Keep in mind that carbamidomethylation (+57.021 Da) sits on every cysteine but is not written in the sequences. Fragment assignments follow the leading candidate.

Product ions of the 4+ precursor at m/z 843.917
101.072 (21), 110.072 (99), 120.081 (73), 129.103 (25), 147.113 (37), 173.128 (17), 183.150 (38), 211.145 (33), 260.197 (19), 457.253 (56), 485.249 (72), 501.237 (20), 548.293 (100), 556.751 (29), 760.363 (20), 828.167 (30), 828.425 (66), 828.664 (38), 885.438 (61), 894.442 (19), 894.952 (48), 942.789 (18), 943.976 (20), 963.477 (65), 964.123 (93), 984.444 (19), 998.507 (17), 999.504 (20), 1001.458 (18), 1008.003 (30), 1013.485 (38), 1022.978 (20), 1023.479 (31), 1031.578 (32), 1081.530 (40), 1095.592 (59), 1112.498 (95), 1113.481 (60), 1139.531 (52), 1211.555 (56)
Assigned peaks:
* 147.113 = y1
* 260.197 = y2
* 885.438 = y7
* 998.507 = y8
* 1095.592 = y9
* 548.293 = y9++
* 894.442 = y15++
* 943.976 = y16++
* 1008.003 = y17++
* 1081.530 = y18++
* 963.477 = y25+++
* 485.249 = b4
* 984.444 = b9
* 1112.498 = b10
* 556.751 = b10++
* 1211.555 = b11
* 1139.531 = b20++
* 129.103 = y1-H2O
* 1031.578 = y9-CH4SO
* 999.504 = y17-NH3++
* 1013.485 = b18-H2O++
* 173.128 = a2
* 457.253 = a4
* 183.150 = int(PL-CO)
* 211.145 = int(PL)
* 101.072 = Imm-Q
* 110.072 = Imm-H
* 120.081 = Imm-F
Interpretation: SLFHPEDTGQVFQVSHSFPHPLYDM[Oxidation]SLLK, 90%
Modifications: oxidation on M25; Elemental formula: C155H226N38O45S; Monoisotopic mass: 3371.6285 Da; Cleavages seen: 12 of 28; Protein: Prostate-specific antigen (KLK3, P07288); Species: Homo sapiens

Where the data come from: The sample is from Homo sapiens. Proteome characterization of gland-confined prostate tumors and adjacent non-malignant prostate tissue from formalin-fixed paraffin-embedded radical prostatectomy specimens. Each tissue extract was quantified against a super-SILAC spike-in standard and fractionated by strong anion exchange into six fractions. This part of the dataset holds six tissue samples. Sample details: material: FFPE prostate tissue; extract: whole cell protein extract; method: super-SILAC spike-in, SAX fractionation, Q Exactive. The fragments were produced by HCD.